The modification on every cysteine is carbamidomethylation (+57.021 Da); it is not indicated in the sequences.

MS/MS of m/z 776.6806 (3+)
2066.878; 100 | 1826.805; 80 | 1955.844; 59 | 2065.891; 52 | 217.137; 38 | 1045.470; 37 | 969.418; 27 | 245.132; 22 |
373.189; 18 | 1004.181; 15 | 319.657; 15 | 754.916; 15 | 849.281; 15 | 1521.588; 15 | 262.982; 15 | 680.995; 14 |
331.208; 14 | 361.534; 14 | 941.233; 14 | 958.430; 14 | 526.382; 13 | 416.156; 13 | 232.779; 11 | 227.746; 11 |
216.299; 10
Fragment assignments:
* 2066.878 = y19-NH3
* 1826.805 = y17
* 1955.844 = y18
* 2065.891 = y19-H2O
* 217.137 = a2
* 1045.470 = y10
* 969.418 = y18-H2O++
* 245.132 = b2
* 373.189 = b3
* 958.430 = y9
Matches:
- LMQESNQDSHLSGTHNNNSSK - 90%
PTMs: none | Molecular formula: C91H146N32O38S | Precursor mass error: +0.1 ppm | Matched intensity: 68% | Bond coverage: 5 of 20 | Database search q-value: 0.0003 | Taxon: Saccharomyces cerevisiae

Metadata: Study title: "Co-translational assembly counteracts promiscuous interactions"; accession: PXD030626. The analysed material came from Saccharomyces cerevisiae. Sample conditions: material: affinity pull-down eluate. The protease here was trypsin. Run on Orbitrap Fusion Lumos. Where isotope peaks gave a fragment's charge, it was converted to its singly charged m/z.